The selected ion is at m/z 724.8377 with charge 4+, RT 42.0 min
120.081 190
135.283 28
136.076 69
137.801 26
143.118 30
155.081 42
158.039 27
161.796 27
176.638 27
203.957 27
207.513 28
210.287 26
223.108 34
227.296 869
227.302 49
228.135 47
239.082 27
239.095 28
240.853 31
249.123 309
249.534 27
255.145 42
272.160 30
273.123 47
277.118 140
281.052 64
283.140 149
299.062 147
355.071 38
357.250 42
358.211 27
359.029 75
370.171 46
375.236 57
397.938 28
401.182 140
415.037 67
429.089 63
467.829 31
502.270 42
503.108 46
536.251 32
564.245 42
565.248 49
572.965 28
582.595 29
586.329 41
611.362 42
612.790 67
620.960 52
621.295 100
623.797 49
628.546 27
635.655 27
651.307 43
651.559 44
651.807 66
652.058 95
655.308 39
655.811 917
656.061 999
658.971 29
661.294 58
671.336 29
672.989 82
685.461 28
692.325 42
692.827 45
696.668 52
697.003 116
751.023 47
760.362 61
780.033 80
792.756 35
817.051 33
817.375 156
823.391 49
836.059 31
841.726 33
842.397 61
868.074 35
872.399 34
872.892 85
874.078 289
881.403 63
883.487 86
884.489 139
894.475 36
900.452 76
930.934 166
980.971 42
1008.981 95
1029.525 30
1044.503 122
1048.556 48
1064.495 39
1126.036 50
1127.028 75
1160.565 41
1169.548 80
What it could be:
#1 FEPGQSYAGVVQYSHSQM(diox)QEHVSLR, 0.75
#2 something unlisted, 0.25
Measured neutral mass: 2895.322 Da
Assignments: y23++++ isotope (656.061); y23++++ (655.811); a2 (249.123); y23+++ (874.078); immonium F (120.081); y15++ (930.934); y13++ (817.375); internal PGQ (283.140); b2 (277.118); y18++ (1044.503); y18+++ isotope (697.003); y15+++ isotope (621.295); y17++ (1008.981); y14-NH3++ (872.892); y17+++ (672.989); y20+++ (780.033); y20++ (1169.548); immonium Y (136.076); y14++ (881.403); y3 (375.236); y15+++ (620.960); y18+++ (696.668); y19++ (1126.036); y10++ (623.797); y19+++ (751.023); internal AGV (228.135); internal PGQS (370.171); y11++ isotope (692.827); y11++ (692.325); y5 (611.362); y14-H2O++ (872.399); y22+++ (841.726); y3-NH3 (358.211)

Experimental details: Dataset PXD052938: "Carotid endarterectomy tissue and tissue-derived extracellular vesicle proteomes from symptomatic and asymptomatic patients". Organism: Homo sapiens. The protease here was trypsin. Tandem mass spectra were obtained on Orbitrap Exploris 480 by means of HCD fragmentation.